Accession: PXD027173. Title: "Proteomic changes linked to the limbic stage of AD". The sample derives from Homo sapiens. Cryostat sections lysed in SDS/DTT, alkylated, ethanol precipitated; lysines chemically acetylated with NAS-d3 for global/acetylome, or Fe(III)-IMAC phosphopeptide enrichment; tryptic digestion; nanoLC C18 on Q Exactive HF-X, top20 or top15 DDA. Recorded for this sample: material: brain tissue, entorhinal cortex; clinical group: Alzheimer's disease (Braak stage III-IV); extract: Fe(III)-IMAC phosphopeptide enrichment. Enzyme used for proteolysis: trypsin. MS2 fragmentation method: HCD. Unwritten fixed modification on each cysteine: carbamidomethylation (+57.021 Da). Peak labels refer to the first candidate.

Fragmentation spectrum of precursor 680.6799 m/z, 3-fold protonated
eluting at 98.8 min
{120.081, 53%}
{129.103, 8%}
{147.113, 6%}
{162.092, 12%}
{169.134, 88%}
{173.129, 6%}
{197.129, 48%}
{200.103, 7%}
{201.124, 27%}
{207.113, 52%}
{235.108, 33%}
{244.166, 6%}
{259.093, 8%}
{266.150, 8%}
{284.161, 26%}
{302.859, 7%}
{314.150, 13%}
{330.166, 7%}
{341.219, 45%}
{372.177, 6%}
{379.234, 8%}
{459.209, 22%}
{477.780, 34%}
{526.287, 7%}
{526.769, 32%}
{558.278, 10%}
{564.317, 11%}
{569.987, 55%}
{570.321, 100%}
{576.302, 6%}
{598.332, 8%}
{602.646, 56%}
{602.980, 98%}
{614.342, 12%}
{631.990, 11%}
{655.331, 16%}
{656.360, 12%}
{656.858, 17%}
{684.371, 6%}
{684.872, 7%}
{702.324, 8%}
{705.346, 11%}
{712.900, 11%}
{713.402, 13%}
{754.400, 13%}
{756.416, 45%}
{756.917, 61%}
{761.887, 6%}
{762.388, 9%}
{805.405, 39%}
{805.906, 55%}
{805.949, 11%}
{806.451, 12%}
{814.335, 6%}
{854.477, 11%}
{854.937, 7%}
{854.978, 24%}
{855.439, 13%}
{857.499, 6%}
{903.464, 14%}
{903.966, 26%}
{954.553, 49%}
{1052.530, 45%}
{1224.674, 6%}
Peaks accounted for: 147.113 [y1], 244.166 [y2], 341.219 [y3], 702.324 [y6], 1052.530 [y9], 526.769 [y9^2], 576.302 [y10^2], 705.346 [y12^2], 761.887 [y13^2], 805.405 [y14^2], 854.937 [y15^2], 903.464 [y16^2], 602.646 [y16^3], 235.108 [b2], 129.103 [y1-H2O], 857.499 [y8-H3PO4], 954.553 [y9-H3PO4], 477.780 [y9-H3PO4^2], 656.360 [y12-H3PO4^2], 712.900 [y13-H3PO4^2], 756.416 [y14-H3PO4^2], 805.949 [y15-H3PO4^2], 854.477 [y16-H3PO4^2], 314.150 [b3-H2O], 207.113 [a2], 266.150 [int SPV-H2O], 284.161 [int SPV], 330.166 [int SIE], 372.177 [int IEE], 459.209 [int SIEE], 526.287 [int PVSIE], 655.331 [int PVSIEE], 120.081 [Imm-F], 602.980 [y16^3 M+1], 656.858 [y12-H3PO4^2 M+1], 713.402 [y13-H3PO4^2 M+1], 756.917 [y14-H3PO4^2 M+1], 762.388 [y13^2 M+1], 805.906 [y14^2 M+1], 806.451 [y15-H3PO4^2 M+1], 855.439 [y15^2 M+1], 903.966 [y16^2 M+1]
Plausible peptides:
* FSPVSIEEVPPRPPS(+79.97)PPK [0.99]
PTMs: phosphorylation on S15
Chemical formula: C91H143N22O29P
Calculated mass: 2039.0129 Da
Error: +2.4 ppm
Share of listed intensity explained: 68%
Bond coverage: 11 of 17
Protein match: Solute carrier family 15 member 2 (SLC15A2, Q16348)
Taxon: Homo sapiens
Observed mass: 2039.018 Da
Specificity: one end was not made by the enzyme
Stretches of unproven order: F1-S2, P10-R12, P13-S15